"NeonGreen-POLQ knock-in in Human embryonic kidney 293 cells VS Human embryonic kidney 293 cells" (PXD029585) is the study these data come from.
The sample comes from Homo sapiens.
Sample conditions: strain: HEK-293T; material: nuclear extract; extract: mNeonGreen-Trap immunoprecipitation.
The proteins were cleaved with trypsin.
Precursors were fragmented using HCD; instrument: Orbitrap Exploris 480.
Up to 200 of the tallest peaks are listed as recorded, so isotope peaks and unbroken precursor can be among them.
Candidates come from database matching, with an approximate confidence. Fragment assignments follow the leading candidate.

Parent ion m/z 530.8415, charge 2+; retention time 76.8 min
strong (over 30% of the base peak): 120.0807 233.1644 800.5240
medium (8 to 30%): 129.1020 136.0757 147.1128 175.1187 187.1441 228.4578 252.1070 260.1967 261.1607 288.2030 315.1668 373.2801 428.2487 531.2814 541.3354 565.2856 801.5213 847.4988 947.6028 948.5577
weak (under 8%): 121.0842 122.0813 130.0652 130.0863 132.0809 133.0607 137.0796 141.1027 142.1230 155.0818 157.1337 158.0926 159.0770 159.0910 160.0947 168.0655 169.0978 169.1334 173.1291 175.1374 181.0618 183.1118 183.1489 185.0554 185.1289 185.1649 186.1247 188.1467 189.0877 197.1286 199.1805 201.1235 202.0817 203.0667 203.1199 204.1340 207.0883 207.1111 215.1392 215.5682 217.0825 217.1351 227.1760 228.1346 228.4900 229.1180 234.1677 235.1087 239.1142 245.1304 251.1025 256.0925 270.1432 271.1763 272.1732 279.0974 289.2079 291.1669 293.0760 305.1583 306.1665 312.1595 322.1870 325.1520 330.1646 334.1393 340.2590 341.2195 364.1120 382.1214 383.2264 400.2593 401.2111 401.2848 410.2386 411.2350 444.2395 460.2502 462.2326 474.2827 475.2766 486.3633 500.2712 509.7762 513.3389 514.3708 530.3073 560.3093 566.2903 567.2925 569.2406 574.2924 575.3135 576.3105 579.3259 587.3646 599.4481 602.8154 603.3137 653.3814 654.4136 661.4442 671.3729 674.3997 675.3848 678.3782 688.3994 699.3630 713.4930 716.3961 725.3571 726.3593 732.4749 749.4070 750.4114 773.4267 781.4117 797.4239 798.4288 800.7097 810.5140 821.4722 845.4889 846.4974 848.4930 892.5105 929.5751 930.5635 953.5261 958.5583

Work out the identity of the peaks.
147.1128: y1 +K, 260.1967: y2 +L, 373.2801: y3 +I, 486.3633: y4 +L, 599.4481: y5 +I, 713.4930: y6 +N, 800.5240: y7 +S, 947.6028: y8 +F, 261.1607: b2 +LF, 462.2326: b4 +SN, 575.3135: b5 +I, 688.3994: b6 +L, 129.1020: y1-H2O, 130.0863: y1-NH3, 929.5751: y8-H2O, 930.5635: y8-NH3, 671.3729: b6-NH3, 233.1644: a2, 315.1668: int. SNI, 340.2590: int. ILI, 341.2195: int. NIL, 428.2487: int. SNIL, 120.0807: imm(F), 121.0842: imm(F) iso1, 234.1677: a2 iso1, 801.5213: y7 iso1

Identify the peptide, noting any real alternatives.
- LFSNILILK [secure, 99%]

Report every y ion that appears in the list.
y1, y2, y3, y4, y5, y6, y7 and y8.

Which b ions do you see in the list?
b2, b4, b5 and b6.

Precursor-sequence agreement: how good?
The calculated m/z is 530.8419, so the error is -0.7 ppm.

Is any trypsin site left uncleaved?
There are none.